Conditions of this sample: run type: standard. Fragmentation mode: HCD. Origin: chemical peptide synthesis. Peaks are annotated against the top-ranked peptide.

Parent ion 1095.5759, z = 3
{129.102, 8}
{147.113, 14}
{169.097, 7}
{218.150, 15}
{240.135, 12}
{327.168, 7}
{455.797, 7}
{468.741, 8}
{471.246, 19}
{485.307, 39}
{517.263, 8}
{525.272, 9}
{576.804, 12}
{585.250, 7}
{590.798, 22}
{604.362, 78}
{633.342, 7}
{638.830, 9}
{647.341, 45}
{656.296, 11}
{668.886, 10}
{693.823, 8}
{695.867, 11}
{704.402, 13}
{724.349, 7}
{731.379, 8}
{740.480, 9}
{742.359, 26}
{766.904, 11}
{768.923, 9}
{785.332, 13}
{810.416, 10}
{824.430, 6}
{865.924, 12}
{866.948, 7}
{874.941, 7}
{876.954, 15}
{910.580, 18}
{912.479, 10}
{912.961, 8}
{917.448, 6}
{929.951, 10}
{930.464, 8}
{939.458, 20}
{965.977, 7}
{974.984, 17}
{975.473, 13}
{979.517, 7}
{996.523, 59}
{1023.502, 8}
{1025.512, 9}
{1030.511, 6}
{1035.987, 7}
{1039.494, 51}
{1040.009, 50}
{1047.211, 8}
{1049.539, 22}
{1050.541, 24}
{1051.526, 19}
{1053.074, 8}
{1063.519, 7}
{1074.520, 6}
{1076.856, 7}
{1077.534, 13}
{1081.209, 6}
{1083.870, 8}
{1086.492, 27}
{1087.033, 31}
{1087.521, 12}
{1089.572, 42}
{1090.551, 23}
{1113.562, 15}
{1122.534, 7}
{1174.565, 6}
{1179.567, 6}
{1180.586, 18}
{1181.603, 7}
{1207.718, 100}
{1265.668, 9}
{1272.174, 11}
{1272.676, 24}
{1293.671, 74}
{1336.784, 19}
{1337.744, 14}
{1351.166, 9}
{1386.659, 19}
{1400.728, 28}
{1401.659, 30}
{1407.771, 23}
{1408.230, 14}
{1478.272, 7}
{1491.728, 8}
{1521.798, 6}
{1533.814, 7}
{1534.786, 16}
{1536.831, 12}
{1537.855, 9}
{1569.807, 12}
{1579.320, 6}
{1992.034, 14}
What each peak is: 147.113 (y1); 218.150 (y2); 485.307 (y5); 740.480 (y7); 910.580 (y9); 455.797 (y9++); 1207.718 (y12); 604.362 (y12++); 668.886 (y13++); 1407.771 (y14); 704.402 (y14++); 1536.831 (y15); 768.923 (y15++); 876.954 (y17++); 912.479 (y18++); 1992.034 (y20); 996.523 (y20++); 1053.074 (y21++); 1272.174 (y25++); 471.246 (b3); 742.359 (b6); 468.741 (b8++); 517.263 (b9++); 1180.586 (b10); 590.798 (b10++); 1293.671 (b11); 647.341 (b11++); 695.867 (b12++); 731.379 (b13++); 766.904 (b14++); 810.416 (b15++); 874.941 (b16++); 939.458 (b17++); 974.984 (b18++); 1039.494 (b19++); 1351.166 (b25++); 1400.728 (b26++); 1569.807 (b30++); 129.102 (y1-H2O); 824.430 (y16-H2O++); 724.349 (b6-H2O); 638.830 (b11-NH3++); 865.924 (b16-H2O++); 930.464 (b17-H2O++); 965.977 (b18-H2O++); 1030.511 (b19-H2O++); 1179.567 (b22-NH3++); 1089.572 (p-H2O+++); 169.097 (int PA); 240.135 (int PAA); 327.168 (int PAAS); 585.250 (int PAASEE); 1272.676 (y25++ isotope)
Best hit: WQRPSSPPPFLPAASEEAEPAEGLRVPGLAK, 99%
Mods: none | Molecular formula: C149H230N40O44 | Cleavages seen: 20 of 30 | Residues whose order the peaks leave open: W1-R3, P4-S6, P20-E22, G23-L24, P27-L29